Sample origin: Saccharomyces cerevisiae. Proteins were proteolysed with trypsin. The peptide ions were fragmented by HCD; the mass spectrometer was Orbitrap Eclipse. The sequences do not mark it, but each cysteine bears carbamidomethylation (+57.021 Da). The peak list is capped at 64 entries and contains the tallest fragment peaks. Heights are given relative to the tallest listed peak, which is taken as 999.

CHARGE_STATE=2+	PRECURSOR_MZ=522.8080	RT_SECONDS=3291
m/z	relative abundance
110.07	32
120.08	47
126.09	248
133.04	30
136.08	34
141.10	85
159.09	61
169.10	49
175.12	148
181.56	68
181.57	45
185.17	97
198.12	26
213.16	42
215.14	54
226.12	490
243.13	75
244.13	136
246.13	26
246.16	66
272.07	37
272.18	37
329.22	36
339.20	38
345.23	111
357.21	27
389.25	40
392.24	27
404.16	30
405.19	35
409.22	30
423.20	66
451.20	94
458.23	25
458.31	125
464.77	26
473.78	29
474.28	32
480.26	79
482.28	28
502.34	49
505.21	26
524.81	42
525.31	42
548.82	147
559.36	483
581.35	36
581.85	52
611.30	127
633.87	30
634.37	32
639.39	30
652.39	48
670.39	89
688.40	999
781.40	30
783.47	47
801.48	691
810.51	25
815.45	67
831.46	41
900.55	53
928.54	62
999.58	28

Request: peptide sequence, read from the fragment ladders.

Precursor: m/z 522.8080; charge: 2+; neutral mass: 1043.601 Da.

Starting from water plus a proton (19.018), the y series reads from the C-terminus:
y1 175.12: +156.10 = R
y2 246.16: +71.04 = A
y3 345.23: +99.07 = V
y4 458.31: +113.08 = L/I
y5 559.36: +101.05 = T
y6 688.40: +129.04 = E
y7 801.48: +113.08 = L/I
y8 900.55: +99.07 = V
MH+ - last y ion: 144.06 = possibly G + S (order not shown)

b series from the N-terminal end, starting value H+ (1.007):
b 244.13: +243.12 = possibly D + K, or R + S (order not shown)
b 357.21: +113.08 = L/I

Result: <144.06>VLETLVAR, incomplete where a mass is shown. Read L as L or I.

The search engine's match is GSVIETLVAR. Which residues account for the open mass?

GS accounts for the 144.06 gap (calc. 144.053).
The whole peptide comes to 1043.598 Da, against 1043.601 measured.

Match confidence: 99%
What each peak is: 175.12 -> y1, 185.17 -> int. VI-CO, 213.16 -> int. VI, 215.14 -> int. TL, 226.12 -> b3-H2O, 243.13 -> int. IE, 244.13 -> b3, 246.16 -> y2, 329.22 -> a4, 339.20 -> b4-H2O, 345.23 -> y3, 357.21 -> b4, 392.24 -> y7-H2O 2+, 458.31 -> y4, 559.36 -> y5, 670.39 -> y6-H2O, 688.40 -> y6, 783.47 -> y7-H2O, 801.48 -> y7, 900.55 -> y8